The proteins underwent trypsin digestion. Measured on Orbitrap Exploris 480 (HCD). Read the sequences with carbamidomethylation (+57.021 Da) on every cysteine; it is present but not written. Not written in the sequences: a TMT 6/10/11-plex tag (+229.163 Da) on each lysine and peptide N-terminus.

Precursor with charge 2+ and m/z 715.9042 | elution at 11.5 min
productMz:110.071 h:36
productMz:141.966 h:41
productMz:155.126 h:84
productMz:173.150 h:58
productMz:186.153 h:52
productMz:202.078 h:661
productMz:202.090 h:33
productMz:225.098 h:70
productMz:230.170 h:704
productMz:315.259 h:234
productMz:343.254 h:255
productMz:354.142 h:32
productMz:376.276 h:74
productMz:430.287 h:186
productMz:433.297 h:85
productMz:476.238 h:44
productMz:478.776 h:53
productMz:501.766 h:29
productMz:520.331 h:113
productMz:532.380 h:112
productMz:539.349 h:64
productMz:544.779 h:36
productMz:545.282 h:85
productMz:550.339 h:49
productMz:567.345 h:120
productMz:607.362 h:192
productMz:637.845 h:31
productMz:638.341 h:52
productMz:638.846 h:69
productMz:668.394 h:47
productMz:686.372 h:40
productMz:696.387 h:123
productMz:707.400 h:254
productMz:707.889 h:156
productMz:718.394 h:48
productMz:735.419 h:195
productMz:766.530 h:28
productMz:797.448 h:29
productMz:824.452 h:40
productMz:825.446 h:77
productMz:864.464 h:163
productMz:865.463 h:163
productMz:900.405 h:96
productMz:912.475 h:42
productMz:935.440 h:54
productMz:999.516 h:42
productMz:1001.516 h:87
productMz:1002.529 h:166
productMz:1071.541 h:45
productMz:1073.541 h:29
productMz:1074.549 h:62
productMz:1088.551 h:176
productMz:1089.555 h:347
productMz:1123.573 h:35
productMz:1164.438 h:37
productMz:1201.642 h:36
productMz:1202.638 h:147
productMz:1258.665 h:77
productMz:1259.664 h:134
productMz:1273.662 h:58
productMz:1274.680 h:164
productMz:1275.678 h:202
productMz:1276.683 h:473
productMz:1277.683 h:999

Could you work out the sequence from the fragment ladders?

With a charge of 2+, the precursor at m/z 715.9042 amounts to 1429.794 Da as a neutral molecule.

y series from the C-terminal end, starting value H2O + H+ (19.018):
y1 376.276: +357.258 = K(+229.16)
y2 433.297: +57.021 = G
y3 520.331: +87.034 = S
y4 607.362: +87.031 = S
y5 735.419: +128.057 = Q
y6 864.464: +129.045 = E
y7 1001.516: +137.052 = H
y8 1088.551: +87.035 = S
Gap from the last y ion to MH+: 342.25 = L/I with the terminal +229.16

Stepping through the b ions from the N-terminus, beginning from a proton (1.007):
b1 343.254: +342.247 = L/I with the terminal +229.16
b2 430.287: +87.033 = S
b3 567.345: +137.058 = H
b4 696.387: +129.042 = E
b5 824.452: +128.065 = Q

Match = ISHEQSSGK, mass (calc.) = 1429.793 Da. Caveat: nothing in these steps tells L from I.

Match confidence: very high
What each peak is: 110.071 immonium H, 230.170 cleaved tag, 315.259 a1, 343.254 b1, 354.142 int SHE, 376.276 y1, 430.287 b2, 433.297 y2, 520.331 y3, 539.349 a3, 544.779 y8++, 567.345 b3, 607.362 y4, 668.394 a4, 696.387 b4, 718.394 y5-NH3, 735.419 y5, 824.452 b5, 864.464 y6, 865.463 y6 13C, 1001.516 y7, 1088.551 y8